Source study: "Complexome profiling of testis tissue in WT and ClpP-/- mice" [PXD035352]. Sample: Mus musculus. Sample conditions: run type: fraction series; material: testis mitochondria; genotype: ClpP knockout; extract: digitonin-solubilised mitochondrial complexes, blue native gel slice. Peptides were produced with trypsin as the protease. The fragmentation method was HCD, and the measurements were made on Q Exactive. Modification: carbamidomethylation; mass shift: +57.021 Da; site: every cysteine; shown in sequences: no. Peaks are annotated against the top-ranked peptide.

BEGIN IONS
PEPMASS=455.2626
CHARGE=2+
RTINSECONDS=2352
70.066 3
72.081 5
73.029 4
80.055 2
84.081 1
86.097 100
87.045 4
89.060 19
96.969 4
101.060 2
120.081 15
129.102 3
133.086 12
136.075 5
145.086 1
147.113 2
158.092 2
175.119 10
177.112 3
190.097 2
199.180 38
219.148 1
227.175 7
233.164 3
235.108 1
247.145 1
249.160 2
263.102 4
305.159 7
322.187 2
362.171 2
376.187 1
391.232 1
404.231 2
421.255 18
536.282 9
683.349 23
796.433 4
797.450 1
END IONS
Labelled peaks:
y1 +R	175.119
y2 +F	322.187
y3 +V	421.255
y4 +D	536.282
y5 +F	683.349
y6 +L	796.433
b2 +LL	227.175
y1-17	158.092
y2-17	305.159
y3-17	404.231
a2	199.180
internal VF-28	219.148
internal FD-28	235.108
internal VF	247.145
internal FD	263.102
internal FDV	362.171
internal LFD	376.187
immonium V	72.081
immonium L/I	86.097
immonium F	120.081
Potential peptides: {"LLFDVFR": "firm, 99%"}
PTMs: none; Elemental formula: C45H68N10O10; Calculated mass: 908.5120 Da; Mass error: -1.5 ppm; Matched intensity: 78%; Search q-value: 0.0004; Organism: Mus musculus; Observed mass: 908.511 Da; Order not shown by the fragments: none